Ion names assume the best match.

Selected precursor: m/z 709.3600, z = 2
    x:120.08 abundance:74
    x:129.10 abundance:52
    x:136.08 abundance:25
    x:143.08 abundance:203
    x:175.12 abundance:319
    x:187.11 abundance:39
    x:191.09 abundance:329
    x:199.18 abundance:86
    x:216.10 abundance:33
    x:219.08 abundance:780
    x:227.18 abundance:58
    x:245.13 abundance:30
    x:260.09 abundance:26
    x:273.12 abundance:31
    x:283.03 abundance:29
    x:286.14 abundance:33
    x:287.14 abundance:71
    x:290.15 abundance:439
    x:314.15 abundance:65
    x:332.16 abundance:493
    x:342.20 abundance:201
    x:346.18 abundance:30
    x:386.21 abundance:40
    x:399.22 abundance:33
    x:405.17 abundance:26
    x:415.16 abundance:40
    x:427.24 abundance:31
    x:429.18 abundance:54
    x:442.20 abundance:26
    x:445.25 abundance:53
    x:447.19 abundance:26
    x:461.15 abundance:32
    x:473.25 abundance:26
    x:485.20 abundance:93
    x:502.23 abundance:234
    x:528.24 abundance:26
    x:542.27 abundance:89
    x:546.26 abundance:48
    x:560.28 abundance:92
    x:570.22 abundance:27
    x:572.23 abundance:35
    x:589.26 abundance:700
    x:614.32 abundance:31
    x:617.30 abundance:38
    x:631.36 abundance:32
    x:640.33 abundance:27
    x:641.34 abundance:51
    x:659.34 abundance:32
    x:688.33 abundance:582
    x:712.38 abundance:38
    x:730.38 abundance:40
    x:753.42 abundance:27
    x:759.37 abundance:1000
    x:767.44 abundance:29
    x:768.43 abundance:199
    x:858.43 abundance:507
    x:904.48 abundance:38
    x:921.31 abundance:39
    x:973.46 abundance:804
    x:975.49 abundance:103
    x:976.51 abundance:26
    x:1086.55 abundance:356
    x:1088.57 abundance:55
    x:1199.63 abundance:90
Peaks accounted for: y1 +R (175.12), y2 +D (290.15), y3 +D (405.17), y4 +P (502.23), y5 +S (589.26), y6 +V (688.33), y7 +A (759.37), y8 +V (858.43), y9 +D (973.46), y10 +L (1086.55), y11 +L (1199.63), b2 +SM (219.08), b3 +L (332.16), b4 +L (445.25), b5 +D (560.28), b6 +V (659.34), b7 +A (730.38), y2-NH3 (273.12), y4-NH3 (485.20), y5-NH3 (572.23), b3-H2O (314.15), b4-H2O (427.24), b5-H2O (542.27), b6-H2O (641.34), b7-H2O (712.38), a2 (191.09), int VS (187.11), int LL-CO (199.18), int LL (227.18), int ML (245.13), int DVA (286.14), int LLD (342.20), int LDVA (399.22), int MLLD (473.25)
Top candidate: SMLLDVAVSPDDR
Probability correct: 99%
Other candidates: none in contention
Modified residues: none; Matched intensity: 84%; Species: Homo sapiens; Neutral mass: 1416.705 Da

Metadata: The biological source of the sample is Homo sapiens. MS/MS fragmentation: HCD.